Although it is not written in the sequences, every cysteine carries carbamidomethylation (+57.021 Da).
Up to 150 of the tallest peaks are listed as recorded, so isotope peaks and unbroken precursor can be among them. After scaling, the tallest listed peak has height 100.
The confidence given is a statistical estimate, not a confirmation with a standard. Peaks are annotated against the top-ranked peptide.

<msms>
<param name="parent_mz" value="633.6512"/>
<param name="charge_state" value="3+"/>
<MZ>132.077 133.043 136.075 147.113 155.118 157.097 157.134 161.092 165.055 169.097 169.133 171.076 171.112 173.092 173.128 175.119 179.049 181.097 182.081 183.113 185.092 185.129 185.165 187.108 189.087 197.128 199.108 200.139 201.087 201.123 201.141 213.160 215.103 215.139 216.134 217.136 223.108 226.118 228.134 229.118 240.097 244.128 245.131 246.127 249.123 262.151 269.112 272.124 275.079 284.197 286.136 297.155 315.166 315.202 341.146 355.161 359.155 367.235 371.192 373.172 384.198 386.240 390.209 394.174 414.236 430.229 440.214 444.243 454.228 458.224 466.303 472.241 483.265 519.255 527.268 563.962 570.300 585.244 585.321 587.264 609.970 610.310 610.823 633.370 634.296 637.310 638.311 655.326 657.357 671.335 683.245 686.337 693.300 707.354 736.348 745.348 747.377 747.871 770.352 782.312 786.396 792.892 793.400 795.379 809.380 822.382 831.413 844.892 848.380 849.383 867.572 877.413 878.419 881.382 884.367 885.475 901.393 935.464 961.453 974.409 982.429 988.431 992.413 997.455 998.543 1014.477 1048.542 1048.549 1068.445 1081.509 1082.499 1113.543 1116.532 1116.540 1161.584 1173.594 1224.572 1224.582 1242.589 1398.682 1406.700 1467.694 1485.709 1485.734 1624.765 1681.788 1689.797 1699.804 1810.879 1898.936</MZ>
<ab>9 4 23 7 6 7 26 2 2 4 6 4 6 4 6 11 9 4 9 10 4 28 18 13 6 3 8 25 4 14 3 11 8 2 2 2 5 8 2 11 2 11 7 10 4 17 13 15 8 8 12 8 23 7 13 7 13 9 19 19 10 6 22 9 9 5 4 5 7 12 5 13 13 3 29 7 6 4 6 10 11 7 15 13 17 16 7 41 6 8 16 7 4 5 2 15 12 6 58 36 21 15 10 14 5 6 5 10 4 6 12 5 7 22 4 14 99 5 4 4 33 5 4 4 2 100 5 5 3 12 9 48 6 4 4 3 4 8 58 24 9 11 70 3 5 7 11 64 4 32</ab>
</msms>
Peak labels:
1014.477 → y8
901.393 → y7
1485.709 → y13
1699.804 → y15
1242.589 → y10
770.352 → y6
1113.543 → y9
655.326 → y5
1898.936 → precursor
527.268 → y4
200.139 → b2
1398.682 → y12
315.166 → b3
390.209 → y3
786.396 → b8
373.172 → int. SGVE
185.165 → int. VL-CO
262.151 → y2
637.310 → y5-H2O
792.892 → y14^2
201.123 → int. VE-CO
885.475 → b9
359.155 → int. DVSG
187.108 → int. VS
229.118 → int. VE
175.119 → y1
244.128 → int. KD
609.970 → y16^3
1467.694 → y13-H2O
213.160 → int. VL
183.113 → b2-NH3
793.400 → y14^2 iso1
414.236 → b4
1224.582 → y10-H2O
671.335 → y11^2
215.103 → int. DV
199.108 → b4-NH3^2
297.155 → b3-H2O
1681.788 → y15-H2O
610.310 → y16^3 iso1
638.311 → y5-H2O iso1
245.131 → int. LM
157.097 → int. GV
657.357 → b7
386.240 → a4
430.229 → int. KDVS
884.367 → y7-NH3
1810.879 → y16-NH3
169.097 → int. VS-H2O
997.455 → y8-NH3
201.141 → b2 iso1
217.136 → int. LM-CO
998.543 → b10
216.134 → int. KD-CO
Shortlist:
* AKDVSGVEVLMDQHQSR (near certain, 99%)
Chemical formula: C78H131N25O28S
Monoisotopic mass: 1897.9316 Da
Mass error: +0.1 ppm
Share of listed intensity explained: 57%
Bond coverage: 16 of 16
Protein: Spectrin beta chain (NEMVEDRAFT_v1g165235, A7S1C0)
Residues: 1920-1936
Precursor neutral mass: 1897.932 Da

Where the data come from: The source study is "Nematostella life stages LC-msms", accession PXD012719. The origin of the sample is Nematostella vectensis. Proteolysis was carried out with trypsin. Data acquired on Q Exactive. Where isotope peaks gave a fragment's charge, it was converted to its singly charged m/z.